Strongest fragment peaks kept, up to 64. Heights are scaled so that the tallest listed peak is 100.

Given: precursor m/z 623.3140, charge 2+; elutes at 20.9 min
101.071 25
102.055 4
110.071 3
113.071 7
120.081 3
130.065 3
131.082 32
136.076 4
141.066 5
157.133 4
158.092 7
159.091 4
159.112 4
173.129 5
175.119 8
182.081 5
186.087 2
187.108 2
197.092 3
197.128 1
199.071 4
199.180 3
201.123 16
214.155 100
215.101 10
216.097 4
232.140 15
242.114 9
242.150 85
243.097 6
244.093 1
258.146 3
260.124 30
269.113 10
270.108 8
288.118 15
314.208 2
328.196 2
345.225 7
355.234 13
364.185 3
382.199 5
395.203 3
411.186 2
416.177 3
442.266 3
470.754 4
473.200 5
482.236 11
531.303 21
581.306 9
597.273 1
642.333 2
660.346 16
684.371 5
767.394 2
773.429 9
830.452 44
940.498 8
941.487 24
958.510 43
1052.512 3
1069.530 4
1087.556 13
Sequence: [+57.0215]-TEQGLEWIGR (prob. 75%) / anything else (prob. 25%)
Measured neutral mass: 1244.613 Da
Fragment ions:
- 101.07: imm. Q
- 102.06: imm. E
- 131.08: a1
- 158.09: y1-NH3
- 159.09: imm. W
- 175.12: y1
- 186.09: int(QG)
- 232.14: y2
- 260.12: a2
- 270.11: b2-H2O
- 288.12: b2
- 328.20: y3-NH3
- 345.23: y3
- 416.18: b3
- 470.75: y8-H2O++
- 473.20: b4
- 531.30: y4
- 642.33: y5-H2O
- 660.35: y5
- 773.43: y6
- 830.45: y7
- 940.50: y8-H2O
- 941.49: y8-NH3
- 958.51: y8
- 1087.56: y9

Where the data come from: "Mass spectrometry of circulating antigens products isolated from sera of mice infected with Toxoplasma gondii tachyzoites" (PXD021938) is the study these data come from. Recorded for this sample: organism: Mus musculus infected with Toxoplasma gondii; material: serum; treatment: infection with T. gondii RH tachyzoites; time: 60 h post-infection; extract: immunoprecipitation with anti-ESA mouse serum, SDS-PAGE. The proteins were cleaved with trypsin. Run on Q Exactive HF.